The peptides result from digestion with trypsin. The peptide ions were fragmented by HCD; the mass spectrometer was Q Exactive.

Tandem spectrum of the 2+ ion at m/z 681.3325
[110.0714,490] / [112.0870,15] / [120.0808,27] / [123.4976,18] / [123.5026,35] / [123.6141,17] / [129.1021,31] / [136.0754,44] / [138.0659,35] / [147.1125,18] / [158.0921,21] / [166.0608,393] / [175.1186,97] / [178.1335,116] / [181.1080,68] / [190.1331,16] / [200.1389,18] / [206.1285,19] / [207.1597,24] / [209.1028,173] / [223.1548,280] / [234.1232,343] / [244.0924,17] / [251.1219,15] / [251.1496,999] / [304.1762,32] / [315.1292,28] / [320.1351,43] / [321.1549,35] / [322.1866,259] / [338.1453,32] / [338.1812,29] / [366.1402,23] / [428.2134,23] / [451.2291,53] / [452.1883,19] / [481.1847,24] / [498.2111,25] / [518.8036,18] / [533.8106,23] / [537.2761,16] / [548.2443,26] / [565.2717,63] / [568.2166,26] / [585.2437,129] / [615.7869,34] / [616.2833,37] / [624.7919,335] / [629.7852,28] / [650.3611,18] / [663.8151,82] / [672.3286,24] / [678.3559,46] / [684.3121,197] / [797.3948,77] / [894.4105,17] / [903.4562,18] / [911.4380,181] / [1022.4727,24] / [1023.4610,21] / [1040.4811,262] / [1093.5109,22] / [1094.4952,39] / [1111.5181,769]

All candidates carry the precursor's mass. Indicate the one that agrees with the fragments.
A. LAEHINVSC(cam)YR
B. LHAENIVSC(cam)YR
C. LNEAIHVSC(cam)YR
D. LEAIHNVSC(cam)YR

B. b and y ions that find a matching peak: 9 for A, 15 for B, 8 for C and 7 for D.

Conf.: high, 99%
Fragment ions:
- imm. H, 110.0714
- imm. R-17, 112.0870
- imm. Y, 136.0754
- y1-17, 158.0921
- y1, 175.1186
- internal HA-28, 181.1080
- internal HA, 209.1028
- a2, 223.1548
- internal EN, 244.0924
- b2, 251.1496
- b3-18, 304.1762
- internal AEN, 315.1292
- internal HAE-18, 320.1351
- y2-17, 321.1549
- b3, 322.1866
- internal HAE, 338.1453
- y2, 338.1812
- internal AENI, 428.2134
- b4, 451.2291
- internal HAEN, 452.1883
- y3-17, 481.1847
- y3, 498.2111
- a5, 537.2761
- b5-17, 548.2443
- b5, 565.2717
- y4-17, 568.2166
- y4, 585.2437
- y10-18^2+, 615.7869
- y10-17^2+, 616.2833
- y10^2+, 624.7919
- a6, 650.3611
- precursor-18^2+, 672.3286
- b6, 678.3559
- y5, 684.3121
- y6, 797.3948
- y7-17, 894.4105
- y7, 911.4380
- y8-18, 1022.4727
- y8-17, 1023.4610
- y8, 1040.4811
- y9-18, 1093.5109
- y9-17, 1094.4952
- y9, 1111.5181